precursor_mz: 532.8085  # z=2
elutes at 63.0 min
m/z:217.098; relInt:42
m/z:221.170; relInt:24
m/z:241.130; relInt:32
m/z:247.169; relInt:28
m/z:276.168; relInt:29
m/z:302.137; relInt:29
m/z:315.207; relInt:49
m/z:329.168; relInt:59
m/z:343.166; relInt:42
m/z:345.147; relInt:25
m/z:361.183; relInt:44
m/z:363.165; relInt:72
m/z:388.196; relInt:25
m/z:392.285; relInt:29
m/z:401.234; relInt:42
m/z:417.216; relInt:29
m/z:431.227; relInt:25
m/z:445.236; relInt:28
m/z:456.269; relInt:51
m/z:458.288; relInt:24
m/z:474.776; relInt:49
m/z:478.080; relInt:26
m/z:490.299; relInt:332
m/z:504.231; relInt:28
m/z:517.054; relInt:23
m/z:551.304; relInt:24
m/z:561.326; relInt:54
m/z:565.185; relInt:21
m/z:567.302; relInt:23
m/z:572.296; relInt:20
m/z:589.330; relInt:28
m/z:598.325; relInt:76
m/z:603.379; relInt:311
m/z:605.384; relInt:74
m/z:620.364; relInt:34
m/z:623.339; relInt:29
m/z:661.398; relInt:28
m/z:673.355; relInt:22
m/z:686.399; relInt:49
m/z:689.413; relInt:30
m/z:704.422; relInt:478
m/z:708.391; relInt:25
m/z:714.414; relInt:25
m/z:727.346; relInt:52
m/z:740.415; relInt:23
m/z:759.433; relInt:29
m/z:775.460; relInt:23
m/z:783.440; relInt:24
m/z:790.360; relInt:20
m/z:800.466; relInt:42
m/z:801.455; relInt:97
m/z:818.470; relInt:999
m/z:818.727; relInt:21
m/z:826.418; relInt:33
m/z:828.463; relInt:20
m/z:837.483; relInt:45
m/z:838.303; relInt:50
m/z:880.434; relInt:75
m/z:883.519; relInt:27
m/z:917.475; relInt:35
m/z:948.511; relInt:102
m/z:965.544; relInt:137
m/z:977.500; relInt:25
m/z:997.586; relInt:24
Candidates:
* VFNTILTTR (prob. 0.99)
Mods: none
Molecular formula: C48H81N13O14
Calculated mass: 1063.6026 Da
Mass error: -0.1 ppm
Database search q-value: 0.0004
Source protein: Annexin A1 (ANXA1, P04083)
Termini: one end was not made by the enzyme
Stretches of unproven order: L6-T7, T8-R9
What each peak is:
y2+ 276.168
b3+ 361.183
int. FNT 363.165
y7-NH3++ 401.234
y4+ 490.299
y5+ 603.379
y6+ 704.422
y7-H2O+ 800.466
y7-NH3+ 801.455
y7+ 818.470
y8-NH3+ 948.511
y8+ 965.544

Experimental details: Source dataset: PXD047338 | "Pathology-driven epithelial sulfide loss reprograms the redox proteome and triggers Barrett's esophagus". The sample derives from Homo sapiens. Conditions of this sample: material: esophageal biopsy. The protease here was trypsin. MS used: timsTOF Pro 2.